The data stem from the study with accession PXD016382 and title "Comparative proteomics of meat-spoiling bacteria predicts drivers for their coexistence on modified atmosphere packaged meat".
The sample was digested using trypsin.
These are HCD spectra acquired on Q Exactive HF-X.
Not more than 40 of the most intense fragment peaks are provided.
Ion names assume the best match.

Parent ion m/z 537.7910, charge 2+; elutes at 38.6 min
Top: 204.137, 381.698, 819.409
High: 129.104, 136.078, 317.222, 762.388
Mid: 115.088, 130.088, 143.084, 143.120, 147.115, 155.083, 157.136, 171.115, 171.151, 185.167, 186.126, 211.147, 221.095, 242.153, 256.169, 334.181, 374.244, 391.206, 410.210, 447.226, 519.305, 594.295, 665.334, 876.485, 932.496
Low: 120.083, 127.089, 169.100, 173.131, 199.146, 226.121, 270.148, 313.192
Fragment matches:
115.088,a2
120.083,immonium F
127.089,GP-CO internal
129.104,y1-H2O
130.088,y1-NH3
143.084,b2
143.120,LG-CO internal
147.115,y1
155.083,GP internal
169.100,PA internal
171.115,LG internal
186.126,y2-H2O
204.137,y2
226.121,GPA internal
242.153,ALG internal
256.169,b3
313.192,b4
381.698,y7 2+
410.210,y8 2+
447.226,y4
594.295,y5
665.334,y6
762.388,y7
819.409,y8
932.496,y9
Top candidate: AALGPAFNEGK
How sure: 0.99
Molecular formula: C48H75N13O15
Precursor mass error: +15.7 ppm
Explained intensity: 75%
Neutral mass: 1073.567 Da
Stretches of unproven order: N8-E9